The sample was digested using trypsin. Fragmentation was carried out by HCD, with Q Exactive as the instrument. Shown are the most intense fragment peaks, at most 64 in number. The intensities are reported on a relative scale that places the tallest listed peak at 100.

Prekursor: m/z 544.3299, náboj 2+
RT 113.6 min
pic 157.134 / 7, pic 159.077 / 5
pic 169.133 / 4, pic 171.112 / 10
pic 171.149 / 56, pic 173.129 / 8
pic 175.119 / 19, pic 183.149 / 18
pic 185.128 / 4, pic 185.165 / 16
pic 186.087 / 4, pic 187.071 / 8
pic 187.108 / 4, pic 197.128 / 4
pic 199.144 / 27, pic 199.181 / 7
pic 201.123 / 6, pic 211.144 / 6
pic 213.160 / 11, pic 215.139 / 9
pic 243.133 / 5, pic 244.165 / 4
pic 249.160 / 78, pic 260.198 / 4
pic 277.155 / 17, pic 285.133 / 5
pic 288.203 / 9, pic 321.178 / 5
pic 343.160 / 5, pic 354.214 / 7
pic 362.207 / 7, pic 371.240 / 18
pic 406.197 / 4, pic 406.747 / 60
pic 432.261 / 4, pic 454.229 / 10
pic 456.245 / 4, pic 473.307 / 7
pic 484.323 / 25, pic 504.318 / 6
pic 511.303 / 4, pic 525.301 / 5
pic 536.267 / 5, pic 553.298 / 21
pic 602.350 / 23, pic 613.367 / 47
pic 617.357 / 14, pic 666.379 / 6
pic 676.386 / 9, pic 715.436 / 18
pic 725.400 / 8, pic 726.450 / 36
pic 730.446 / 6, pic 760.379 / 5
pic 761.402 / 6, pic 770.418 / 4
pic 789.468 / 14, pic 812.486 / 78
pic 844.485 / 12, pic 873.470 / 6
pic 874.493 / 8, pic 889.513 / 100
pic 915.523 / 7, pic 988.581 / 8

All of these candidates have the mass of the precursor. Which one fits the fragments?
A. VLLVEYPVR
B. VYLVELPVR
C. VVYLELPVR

C fits best.

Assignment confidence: almost certain
Labelled peaks:
| m/z | ion |
|---|---|
| 171.149 | a2 |
| 175.119 | y1 |
| 199.144 | b2 |
| 354.214 | y3-NH3 |
| 362.207 | b3 |
| 371.240 | y3 |
| 406.197 | internal YLE |
| 484.323 | y4 |
| 613.367 | y5 |
| 726.450 | y6 |
| 889.513 | y7 |
| 988.581 | y8 |